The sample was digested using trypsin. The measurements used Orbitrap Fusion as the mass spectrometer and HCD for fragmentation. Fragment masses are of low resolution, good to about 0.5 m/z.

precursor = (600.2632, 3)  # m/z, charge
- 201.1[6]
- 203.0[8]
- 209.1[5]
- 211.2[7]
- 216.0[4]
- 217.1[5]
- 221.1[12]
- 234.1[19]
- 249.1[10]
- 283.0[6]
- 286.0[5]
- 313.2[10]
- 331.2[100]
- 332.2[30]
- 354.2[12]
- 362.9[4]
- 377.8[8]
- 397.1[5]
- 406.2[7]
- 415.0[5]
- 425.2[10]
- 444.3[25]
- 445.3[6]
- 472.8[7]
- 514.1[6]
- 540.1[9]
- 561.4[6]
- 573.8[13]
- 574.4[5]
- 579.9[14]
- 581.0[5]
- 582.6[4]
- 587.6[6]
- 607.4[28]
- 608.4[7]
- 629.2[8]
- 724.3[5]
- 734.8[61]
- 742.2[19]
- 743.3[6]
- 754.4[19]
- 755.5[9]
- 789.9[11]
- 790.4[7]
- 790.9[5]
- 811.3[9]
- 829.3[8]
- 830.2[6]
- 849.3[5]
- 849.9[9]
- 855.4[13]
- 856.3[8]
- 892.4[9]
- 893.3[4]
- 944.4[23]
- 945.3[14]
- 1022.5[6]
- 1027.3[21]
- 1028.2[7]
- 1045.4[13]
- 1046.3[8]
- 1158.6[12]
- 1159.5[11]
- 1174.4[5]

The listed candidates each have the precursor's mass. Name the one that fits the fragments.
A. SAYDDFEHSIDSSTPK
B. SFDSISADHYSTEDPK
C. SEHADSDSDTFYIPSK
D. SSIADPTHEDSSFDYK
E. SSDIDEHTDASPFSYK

Option C, SEHADSDSDTFYIPSK.

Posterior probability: 99%
Peaks accounted for: 217.1 [b2] | 234.1 [y2] | 313.2 [y3-H2O] | 331.2 [y3] | 354.2 [b3] | 377.8 [y6++] | 406.2 [b8-H2O++] | 425.2 [b4] | 444.3 [y4] | 445.3 [y4 iso1] | 472.8 [b9++] | 540.1 [b5] | 607.4 [y5] | 608.4 [y5 iso1] | 724.3 [b7-H2O] | 734.8 [b13++] | 742.2 [b7] | 743.3 [b7 iso1] | 754.4 [y6] | 755.5 [y6 iso1] | 811.3 [b8-H2O] | 829.3 [b8] | 855.4 [y7] | 944.4 [b9] | 945.3 [b9 iso1] | 1027.3 [b10-H2O] | 1028.2 [b10-H2O iso1] | 1045.4 [b10] | 1046.3 [b10 iso1] | 1174.4 [b11-H2O]